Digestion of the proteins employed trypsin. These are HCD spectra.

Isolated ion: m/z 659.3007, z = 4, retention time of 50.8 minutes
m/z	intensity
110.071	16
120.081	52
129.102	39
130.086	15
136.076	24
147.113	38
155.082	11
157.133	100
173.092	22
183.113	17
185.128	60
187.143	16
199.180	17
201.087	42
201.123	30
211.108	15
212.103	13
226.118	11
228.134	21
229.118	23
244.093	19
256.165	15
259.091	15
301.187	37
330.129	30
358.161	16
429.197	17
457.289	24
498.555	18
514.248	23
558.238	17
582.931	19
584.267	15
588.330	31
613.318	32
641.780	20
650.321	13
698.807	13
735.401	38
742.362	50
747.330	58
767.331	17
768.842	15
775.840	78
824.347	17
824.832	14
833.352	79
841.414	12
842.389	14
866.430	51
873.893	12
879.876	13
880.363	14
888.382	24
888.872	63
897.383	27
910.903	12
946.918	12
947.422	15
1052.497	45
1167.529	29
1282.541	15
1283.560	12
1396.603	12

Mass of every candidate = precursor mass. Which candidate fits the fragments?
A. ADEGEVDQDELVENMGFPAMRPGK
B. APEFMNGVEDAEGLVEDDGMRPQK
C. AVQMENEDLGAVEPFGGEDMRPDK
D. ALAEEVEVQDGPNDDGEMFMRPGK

D
A count of matched b and y ions gives 4 for A, 1 for B, 2 for C and 24 for D.

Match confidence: almost certain, 99%
Peak labels:
- 147.11: y(1)+
- 301.19: y(3)+
- 457.29: y(4)+
- 588.33: y(5)+
- 735.40: y(6)+
- 866.43: y(7)+
- 1052.50: y(9)+
- 1167.53: y(10)+
- 584.27: y(10)++
- 1282.54: y(11)+
- 641.78: y(11)++
- 1396.60: y(12)+
- 698.81: y(12)++
- 747.33: y(13)++
- 498.56: y(13)+++
- 775.84: y(14)++
- 833.35: y(15)++
- 897.38: y(16)++
- 946.92: y(17)++
- 185.13: b(2)+
- 256.17: b(3)+
- 514.25: b(5)+
- 613.32: b(6)+
- 742.36: b(7)+
- 129.10: y(1)-H2O+
- 130.09: y(1)-NH3+
- 767.33: y(14)-NH3++
- 824.35: y(15)-H2O++
- 824.83: y(15)-NH3++
- 888.38: y(16)-H2O++
- 888.87: y(16)-NH3++
- 157.13: a(2)+
- 155.08: int(GP)
- 173.09: int(AE-CO)
- 201.09: int(AE)
- 201.12: int(EV-CO)
- 211.11: int(EV-H2O)
- 212.10: int(PN)
- 228.13: int(VQ)
- 229.12: int(EV)
- 244.09: int(QD)
- 259.09: int(EE)
- 330.13: int(AEE)
- 358.16: int(EEV)
- 429.20: int(AEEV)
- 120.08: imm(F)
- 947.42: y(17)++ M+1